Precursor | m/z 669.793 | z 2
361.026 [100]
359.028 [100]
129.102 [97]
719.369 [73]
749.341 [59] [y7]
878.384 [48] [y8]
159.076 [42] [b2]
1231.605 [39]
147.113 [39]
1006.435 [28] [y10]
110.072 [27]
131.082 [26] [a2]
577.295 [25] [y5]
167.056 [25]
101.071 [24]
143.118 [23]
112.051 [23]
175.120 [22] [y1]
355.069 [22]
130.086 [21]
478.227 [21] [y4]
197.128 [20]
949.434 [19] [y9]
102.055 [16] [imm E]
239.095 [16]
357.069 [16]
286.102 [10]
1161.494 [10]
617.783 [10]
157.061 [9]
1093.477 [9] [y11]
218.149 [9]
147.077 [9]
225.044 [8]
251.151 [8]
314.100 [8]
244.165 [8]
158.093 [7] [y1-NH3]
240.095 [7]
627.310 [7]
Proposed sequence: SASSGAEGDVSSER
Confidence: 0.99
Other possibilities: none close
Calculated mass: 1337.5695 Da; Cleavages seen: 9 of 13; Organism: Mus musculus; Observed mass: 1337.571 Da; Stretches of unproven order: S1-A2, G8-D9, S11-E13

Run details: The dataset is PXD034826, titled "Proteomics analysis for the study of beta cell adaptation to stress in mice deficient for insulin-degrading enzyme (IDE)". Sample source (organism): Mus musculus. The sample: strain: NOD; material: pancreatic islets. Protease: trypsin. Acquisition was done on timsTOF. The peak lists were processed by MaxQuant, which moves fragments of known charge to their 1+ m/z.